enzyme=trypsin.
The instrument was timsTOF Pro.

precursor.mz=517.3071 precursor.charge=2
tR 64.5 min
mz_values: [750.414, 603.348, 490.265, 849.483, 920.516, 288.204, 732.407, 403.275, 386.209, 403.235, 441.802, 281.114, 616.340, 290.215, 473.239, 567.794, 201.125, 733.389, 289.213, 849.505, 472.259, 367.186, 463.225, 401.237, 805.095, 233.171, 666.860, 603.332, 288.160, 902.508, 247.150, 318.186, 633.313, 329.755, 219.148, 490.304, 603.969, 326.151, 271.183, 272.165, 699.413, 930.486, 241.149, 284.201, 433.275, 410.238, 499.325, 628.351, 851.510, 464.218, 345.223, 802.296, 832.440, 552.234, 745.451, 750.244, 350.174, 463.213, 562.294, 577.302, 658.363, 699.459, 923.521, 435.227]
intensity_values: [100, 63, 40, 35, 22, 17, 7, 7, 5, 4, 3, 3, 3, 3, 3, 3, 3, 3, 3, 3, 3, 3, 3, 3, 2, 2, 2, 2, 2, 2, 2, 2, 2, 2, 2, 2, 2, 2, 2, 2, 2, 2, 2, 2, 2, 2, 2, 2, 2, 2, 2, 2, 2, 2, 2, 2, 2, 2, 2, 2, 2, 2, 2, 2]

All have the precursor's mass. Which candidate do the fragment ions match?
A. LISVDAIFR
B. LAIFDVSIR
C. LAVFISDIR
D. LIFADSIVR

Select C (LAVFISDIR).

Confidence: 99%
Peak labels: 750.414 (y6), 603.348 (y5), 490.265 (y4), 849.483 (y7), 920.516 (y8), 288.204 (y2), 732.407 (y6-H2O), 386.209 (y3-NH3), 403.235 (y3), 473.239 (y4-NH3), 201.125 (int IS), 733.389 (y6-NH3), 472.259 (y4-H2O), 902.508 (y8-H2O), 284.201 (b3), 832.440 (y7-NH3)